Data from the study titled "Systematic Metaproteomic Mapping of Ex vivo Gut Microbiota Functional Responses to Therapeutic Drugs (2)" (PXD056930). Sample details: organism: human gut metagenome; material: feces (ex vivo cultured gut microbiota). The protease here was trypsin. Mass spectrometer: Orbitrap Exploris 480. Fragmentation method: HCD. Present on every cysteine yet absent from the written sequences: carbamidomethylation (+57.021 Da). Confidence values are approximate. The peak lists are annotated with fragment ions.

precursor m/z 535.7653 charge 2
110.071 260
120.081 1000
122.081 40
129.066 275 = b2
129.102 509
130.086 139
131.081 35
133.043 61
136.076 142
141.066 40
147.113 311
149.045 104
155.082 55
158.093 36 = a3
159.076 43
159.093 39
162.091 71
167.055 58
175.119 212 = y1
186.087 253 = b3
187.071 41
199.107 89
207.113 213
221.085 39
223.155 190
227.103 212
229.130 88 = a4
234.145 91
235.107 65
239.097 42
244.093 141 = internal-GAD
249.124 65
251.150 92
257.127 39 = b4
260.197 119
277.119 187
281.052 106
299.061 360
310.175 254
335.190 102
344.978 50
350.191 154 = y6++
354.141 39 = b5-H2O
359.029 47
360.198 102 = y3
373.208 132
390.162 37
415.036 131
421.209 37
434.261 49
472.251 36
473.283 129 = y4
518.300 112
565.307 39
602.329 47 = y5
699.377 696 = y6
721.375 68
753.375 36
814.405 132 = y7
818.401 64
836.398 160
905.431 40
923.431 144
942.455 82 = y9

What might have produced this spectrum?
GAGADPEIGQR (confident, 99%)